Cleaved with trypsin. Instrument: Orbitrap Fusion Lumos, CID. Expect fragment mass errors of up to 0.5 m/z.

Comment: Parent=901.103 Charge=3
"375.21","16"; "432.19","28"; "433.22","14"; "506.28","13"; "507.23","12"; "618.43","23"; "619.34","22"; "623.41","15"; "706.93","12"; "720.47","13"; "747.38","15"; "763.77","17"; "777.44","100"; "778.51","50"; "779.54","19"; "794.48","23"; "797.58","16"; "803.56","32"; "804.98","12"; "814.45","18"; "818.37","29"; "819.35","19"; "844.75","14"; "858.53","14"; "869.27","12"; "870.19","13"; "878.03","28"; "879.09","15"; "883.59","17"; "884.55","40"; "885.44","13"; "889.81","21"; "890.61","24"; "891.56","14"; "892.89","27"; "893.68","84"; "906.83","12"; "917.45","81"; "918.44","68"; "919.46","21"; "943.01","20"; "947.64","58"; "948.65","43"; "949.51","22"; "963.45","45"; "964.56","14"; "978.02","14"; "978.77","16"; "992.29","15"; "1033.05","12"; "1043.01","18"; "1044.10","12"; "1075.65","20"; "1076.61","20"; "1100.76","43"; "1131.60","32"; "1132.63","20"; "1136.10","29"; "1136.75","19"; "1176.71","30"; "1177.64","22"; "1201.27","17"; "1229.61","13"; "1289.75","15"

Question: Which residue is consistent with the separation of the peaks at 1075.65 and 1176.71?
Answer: Here the gap is 101.06, a match for threonine (T) with its residue mass of 101.05.

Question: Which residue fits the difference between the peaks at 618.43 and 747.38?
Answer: The distance between the peaks is 128.95, which fits the residue mass of glutamate (E), 129.04.

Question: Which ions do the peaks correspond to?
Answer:
375.21 y3
432.19 b3
506.28 y4
618.43 b5
706.93 b12²⁺
720.47 y6
747.38 b6
763.77 b13²⁺
777.44 y7
778.51 y7 13C
804.98 b14-H2O²⁺
818.37 b7
819.35 b7 13C
844.75 y15²⁺
878.03 b15²⁺
890.61 y8
891.56 y8 13C
892.89 y16²⁺
906.83 b16²⁺
917.45 b8
947.64 y9
948.65 y9 13C
963.45 b17²⁺
978.02 y18²⁺
1043.01 y19²⁺
1075.65 y10
1176.71 y11
1177.64 y11 13C
1289.75 y12

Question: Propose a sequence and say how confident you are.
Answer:
  FFHADEAVPTHC[Carbamidomethyl]LTQGLGTIMEAR [99%]

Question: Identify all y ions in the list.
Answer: y3, y4, y6, y7, y8, y9, y10, y11, y12, y15, y16, y18 and y19.